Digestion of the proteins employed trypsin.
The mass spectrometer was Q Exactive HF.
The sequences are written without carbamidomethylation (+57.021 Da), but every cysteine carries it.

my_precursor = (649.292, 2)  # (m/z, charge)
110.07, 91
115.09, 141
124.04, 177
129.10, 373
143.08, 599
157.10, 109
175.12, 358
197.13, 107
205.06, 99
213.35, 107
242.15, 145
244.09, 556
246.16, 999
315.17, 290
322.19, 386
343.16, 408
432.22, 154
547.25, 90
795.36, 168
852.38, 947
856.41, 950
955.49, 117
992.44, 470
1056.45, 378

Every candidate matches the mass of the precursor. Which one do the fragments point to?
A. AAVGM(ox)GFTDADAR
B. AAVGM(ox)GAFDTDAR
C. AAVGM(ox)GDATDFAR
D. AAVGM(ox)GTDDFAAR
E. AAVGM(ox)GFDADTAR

AAVGM(ox)GFTDADAR, choice A. Looking at matched b and y ions, we get 9 for A, 7 for B, 7 for C, 7 for D and 7 for E.

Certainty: 0.90
Interpreted peaks:
175.12 y1
246.16 y2
432.22 y4
547.25 y5
795.36 y7
852.38 y8
1056.45 y10
143.08 b2
242.15 b3
992.44 y10-CH4SO
115.09 a2
129.10 internal VG-CO
157.10 internal VG
205.06 internal GM(ox)